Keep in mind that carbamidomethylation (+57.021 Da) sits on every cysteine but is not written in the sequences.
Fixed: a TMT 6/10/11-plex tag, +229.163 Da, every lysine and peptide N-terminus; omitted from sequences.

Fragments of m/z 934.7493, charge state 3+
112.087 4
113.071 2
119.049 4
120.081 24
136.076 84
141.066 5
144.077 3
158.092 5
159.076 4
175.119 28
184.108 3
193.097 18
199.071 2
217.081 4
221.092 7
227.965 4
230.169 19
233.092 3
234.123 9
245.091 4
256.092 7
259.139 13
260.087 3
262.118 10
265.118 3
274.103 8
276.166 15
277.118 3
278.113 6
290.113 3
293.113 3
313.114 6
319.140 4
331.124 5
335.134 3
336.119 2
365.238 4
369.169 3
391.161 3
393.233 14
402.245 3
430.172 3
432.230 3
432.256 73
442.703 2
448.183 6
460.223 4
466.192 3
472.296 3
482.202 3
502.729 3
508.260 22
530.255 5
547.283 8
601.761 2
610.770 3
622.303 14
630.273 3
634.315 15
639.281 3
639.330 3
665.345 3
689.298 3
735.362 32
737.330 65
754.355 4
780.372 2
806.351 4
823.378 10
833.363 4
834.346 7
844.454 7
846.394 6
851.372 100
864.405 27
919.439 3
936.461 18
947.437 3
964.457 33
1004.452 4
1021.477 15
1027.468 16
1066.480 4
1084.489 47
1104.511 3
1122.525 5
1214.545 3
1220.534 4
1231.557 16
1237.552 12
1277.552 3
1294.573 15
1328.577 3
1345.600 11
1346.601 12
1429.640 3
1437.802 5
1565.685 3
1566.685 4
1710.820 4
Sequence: YDNDNIGTDGYNFGYETSDGVTR (confidence 99%)
Modifications: only the fixed ones | Monoisotopic mass: 2801.2256 Da | Precursor error: +0.2 ppm | Bond coverage: 21 of 22 | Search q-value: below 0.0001 | Observed mass: 2801.226 Da | Residues whose order the peaks leave open: G20-V21
Labelled peaks: imm. R-NH3 (112.087) | imm. F (120.081) | imm. Y (136.076) | int GT-H2O (141.066) | y1-NH3 (158.092) | int GT (159.076) | y1 (175.119) | int GY-CO (193.097) | int TD-H2O (199.071) | int TD (217.081) | int GY (221.092) | whole tag (230.169) | int NF-CO (234.123) | int GTD-H2O (256.092) | y2-NH3 (259.139) | int SDG (260.087) | int NF (262.118) | int YE-CO (265.118) | int GTD (274.103) | y2 (276.166) | int YN (278.113) | int YE (293.113) | int NFG (319.140) | int GTDG (331.124) | int GYN (335.134) | int DGY (336.119) | a1 (365.238) | b1 (393.233) | y4 (432.256) | int GYNF (482.202) | b2 (508.260) | y5-NH3 (530.255) | y5 (547.283) | b3 (622.303) | y6 (634.315) | y7 (735.362) | b4 (737.330) | a5 (823.378) | b5-H2O (833.363) | b5-NH3 (834.346) | y8-H2O (846.394) | b5 (851.372) | y8 (864.405) | a6 (936.461) | b6-NH3 (947.437) | b6 (964.457) | b7-NH3 (1004.452) | b7 (1021.477) | y9 (1027.468) | y10-H2O (1066.480) | y10 (1084.489) | b8-H2O (1104.511) | b8 (1122.525) | b9-NH3 (1220.534) | y11 (1231.557) | b9 (1237.552) | b10-NH3 (1277.552) | b10 (1294.573) | y12-NH3 (1328.577) | y12 (1345.600) | y12 iso1 (1346.601) | y14 (1565.685) | y14 iso1 (1566.685)

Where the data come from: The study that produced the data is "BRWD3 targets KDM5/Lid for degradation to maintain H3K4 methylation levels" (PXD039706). Taxon: Drosophila melanogaster. Conditions of this sample: material: embryos; time: 18-24 h after egg laying; extract: anti-HA immunoprecipitation; mixed conditions: BRWD3-HA IP and Oregon-R control IP, 3 replicates each. Digestion was done with trypsin. The instrument in this experiment was Orbitrap Fusion; ions were fragmented by HCD.